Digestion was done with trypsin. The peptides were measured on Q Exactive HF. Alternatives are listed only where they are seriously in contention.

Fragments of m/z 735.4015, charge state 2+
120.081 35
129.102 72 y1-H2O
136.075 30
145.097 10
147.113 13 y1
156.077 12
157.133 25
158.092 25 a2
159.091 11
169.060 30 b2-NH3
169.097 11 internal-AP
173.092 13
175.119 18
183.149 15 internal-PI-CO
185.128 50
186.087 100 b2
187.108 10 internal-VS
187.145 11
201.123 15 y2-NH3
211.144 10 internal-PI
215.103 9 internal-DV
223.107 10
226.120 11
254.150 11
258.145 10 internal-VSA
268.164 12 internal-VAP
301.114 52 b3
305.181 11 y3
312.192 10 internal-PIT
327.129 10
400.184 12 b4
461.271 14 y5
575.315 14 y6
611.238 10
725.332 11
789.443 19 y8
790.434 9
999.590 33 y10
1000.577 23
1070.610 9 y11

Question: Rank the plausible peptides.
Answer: NADVAPITINGVSAK
How sure: 99%
Runners-up: none

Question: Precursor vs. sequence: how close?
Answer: The error is -0.1 ppm, given a calculated m/z of 735.4016.

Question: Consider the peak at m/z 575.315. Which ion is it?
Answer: m/z 575.315 is y6: the last 6 residues (NGVSAK), charge 1+.